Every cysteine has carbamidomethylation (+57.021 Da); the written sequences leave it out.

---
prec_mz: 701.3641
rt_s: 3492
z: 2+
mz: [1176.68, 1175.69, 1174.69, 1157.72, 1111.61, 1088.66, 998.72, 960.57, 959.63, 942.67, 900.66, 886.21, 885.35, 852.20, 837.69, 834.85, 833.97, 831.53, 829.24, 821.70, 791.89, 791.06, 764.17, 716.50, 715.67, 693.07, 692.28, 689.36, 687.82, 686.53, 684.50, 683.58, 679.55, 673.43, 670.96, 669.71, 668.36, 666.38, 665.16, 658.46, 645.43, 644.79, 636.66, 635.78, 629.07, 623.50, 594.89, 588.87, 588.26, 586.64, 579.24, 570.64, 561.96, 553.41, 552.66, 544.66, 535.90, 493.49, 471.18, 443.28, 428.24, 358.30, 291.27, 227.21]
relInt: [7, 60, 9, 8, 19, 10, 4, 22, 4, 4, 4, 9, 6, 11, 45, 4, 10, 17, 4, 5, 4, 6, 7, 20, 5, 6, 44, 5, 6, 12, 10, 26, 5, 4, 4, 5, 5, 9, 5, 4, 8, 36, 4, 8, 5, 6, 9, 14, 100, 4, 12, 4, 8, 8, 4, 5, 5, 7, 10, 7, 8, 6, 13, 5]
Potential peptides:
* ILSQEDYFDK(+8)K(+8) (very strong)
Modifications: a heavy SILAC label on K10 and a heavy SILAC label on K11
Chemical formula: C51[13C]12H96N10[15N]4O21
Calculated mass: 1400.7158 Da
Protein: Transcriptional regulator SarA (sarA, A6QES8)
Location: 73-83
Protein's organism: Staphylococcus aureus
Order not shown by the fragments: Y7-D9
Marked peaks:
m/z 227.21: b2
m/z 291.27: y2
m/z 588.26: y9 2+
m/z 644.79: y10 2+
m/z 658.46: a6
m/z 668.36: b6-H2O
m/z 686.53: b6
m/z 692.28: precursor-H2O 2+
m/z 716.50: y5
m/z 831.53: y6
m/z 960.57: y7
m/z 1088.66: y8
m/z 1111.61: b9
m/z 1157.72: y9-H2O
m/z 1175.69: y9
m/z 1176.68: y9 13C

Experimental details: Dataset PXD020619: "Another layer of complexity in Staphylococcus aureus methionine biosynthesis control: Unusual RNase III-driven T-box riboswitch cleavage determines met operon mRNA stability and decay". The sample was prepared from Staphylococcus aureus subsp. aureus str. Newman. Enzymatic digestion was performed using trypsin. Fragment ions were generated by CID. Fragment tolerance: 0.5 m/z.